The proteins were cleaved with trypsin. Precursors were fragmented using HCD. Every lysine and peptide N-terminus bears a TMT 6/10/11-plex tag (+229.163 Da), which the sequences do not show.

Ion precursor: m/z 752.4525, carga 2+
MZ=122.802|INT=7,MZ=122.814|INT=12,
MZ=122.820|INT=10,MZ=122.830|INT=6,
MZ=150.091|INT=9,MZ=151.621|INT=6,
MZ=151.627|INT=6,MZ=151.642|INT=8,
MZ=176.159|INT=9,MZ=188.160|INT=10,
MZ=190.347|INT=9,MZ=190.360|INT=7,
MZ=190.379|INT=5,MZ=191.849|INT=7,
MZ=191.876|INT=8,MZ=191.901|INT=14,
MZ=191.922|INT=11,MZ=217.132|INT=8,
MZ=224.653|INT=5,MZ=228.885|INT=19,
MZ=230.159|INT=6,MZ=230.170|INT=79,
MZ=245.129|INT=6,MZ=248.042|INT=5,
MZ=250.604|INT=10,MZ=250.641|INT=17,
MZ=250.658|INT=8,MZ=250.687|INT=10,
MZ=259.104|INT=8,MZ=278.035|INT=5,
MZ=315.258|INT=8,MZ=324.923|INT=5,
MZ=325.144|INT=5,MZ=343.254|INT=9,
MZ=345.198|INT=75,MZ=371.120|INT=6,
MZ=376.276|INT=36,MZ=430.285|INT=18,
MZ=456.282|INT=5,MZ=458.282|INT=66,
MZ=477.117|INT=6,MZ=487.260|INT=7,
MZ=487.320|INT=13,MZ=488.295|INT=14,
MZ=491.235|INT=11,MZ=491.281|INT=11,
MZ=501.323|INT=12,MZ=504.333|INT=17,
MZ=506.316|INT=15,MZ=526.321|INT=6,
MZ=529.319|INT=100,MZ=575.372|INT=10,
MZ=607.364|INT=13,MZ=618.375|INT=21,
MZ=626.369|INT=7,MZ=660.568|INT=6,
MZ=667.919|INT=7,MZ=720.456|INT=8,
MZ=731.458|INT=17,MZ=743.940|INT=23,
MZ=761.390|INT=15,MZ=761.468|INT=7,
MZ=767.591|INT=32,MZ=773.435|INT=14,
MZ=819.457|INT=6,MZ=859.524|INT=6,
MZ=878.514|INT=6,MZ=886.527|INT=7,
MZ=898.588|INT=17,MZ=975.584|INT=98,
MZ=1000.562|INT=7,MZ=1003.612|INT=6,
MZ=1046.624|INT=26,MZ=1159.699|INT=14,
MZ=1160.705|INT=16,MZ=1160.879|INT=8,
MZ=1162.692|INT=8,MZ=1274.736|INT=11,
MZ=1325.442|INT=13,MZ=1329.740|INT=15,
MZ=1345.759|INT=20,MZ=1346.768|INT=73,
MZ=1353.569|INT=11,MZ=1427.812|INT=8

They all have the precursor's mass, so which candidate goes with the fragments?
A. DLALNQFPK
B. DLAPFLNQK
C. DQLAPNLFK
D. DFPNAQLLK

DLAPFLNQK, option B.

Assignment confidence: 99%
Annotation: int(PF-CO) = 217.132 | intact tag = 230.170 | int(PF) = 245.129 | b(1) = 345.198 | y(1) = 376.276 | a(2) = 430.285 | b(2) = 458.282 | y(6) 2+ = 488.295 | a(3) = 501.323 | y(2) = 504.333 | b(3) = 529.319 | y(3) = 618.375 | b(4) = 626.369 | y(4) = 731.458 | parent-NH3 2+ = 743.940 | b(5) = 773.435 | y(5) = 878.514 | b(6) = 886.527 | y(6) = 975.584 | b(7) = 1000.562 | y(7) = 1046.624 | y(8) = 1159.699 | y(8) iso1 = 1160.705